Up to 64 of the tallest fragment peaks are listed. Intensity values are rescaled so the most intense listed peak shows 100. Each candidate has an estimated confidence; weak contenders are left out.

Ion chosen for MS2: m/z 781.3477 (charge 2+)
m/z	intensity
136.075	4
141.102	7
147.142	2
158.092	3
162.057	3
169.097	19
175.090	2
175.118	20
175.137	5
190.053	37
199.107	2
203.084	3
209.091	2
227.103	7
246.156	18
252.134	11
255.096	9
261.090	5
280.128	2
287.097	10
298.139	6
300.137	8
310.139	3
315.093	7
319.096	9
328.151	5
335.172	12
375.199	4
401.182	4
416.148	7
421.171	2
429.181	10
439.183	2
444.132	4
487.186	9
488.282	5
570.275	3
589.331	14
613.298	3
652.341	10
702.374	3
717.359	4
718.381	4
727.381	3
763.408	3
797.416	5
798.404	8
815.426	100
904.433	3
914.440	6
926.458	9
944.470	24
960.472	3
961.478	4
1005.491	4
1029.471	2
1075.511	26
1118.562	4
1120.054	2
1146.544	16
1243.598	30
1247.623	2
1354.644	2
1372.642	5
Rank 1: (+42.01)-M(+15.99)EPAMEPETLEAR (very high)
Theoretical neutral mass: 1560.6800 Da; Precursor error: +0.5 ppm; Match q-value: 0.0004; Protein match: ADP-ribosylation factor-binding protein GGA1 (Gga1, Q8R0H9); Position in protein: 1-13; Organism: Mus musculus; Precursor neutral mass: 1560.681 Da; Stretches of unproven order: P7-E8
Ion assignments: internal PA-28 141.102, y1-17 158.092, a1 162.057, internal PA 169.097, internal AM-28 175.090, y1 175.118, b1 190.053, internal EP-28 199.107, internal AM 203.084, internal EP-18 209.091, internal EP 227.103, y2 246.156, b2-64 255.096, internal ME 261.090, internal EPA-18 280.128, internal EPA 298.139, internal PAM 300.137, internal PET-18 310.139, b2 319.096, internal PET 328.151, y3 375.199, b3 416.148, internal EPAM 429.181, b4 487.186, y4 488.282, internal PETLE 570.275, y5 589.331, y11-18(2+) 613.298, y7-18 797.416, y7-17 798.404, y7 815.426, y8-18 926.458, y8 944.470, y9 1075.511, y10 1146.544, y11 1243.598, y12 1372.642

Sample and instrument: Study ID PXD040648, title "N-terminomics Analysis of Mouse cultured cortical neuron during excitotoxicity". organism=Mus musculus. Sample conditions: strain: C57BL/6; material: primary cortical neurons (embryonic, 7 days in vitro); medium: neurobasal medium with B27; extract: N-terminal peptide enrichment (TAILS); fraction: fraction 1. Cleaved with trypsin. Fragmentation by HCD; spectra measured on LTQ Orbitrap.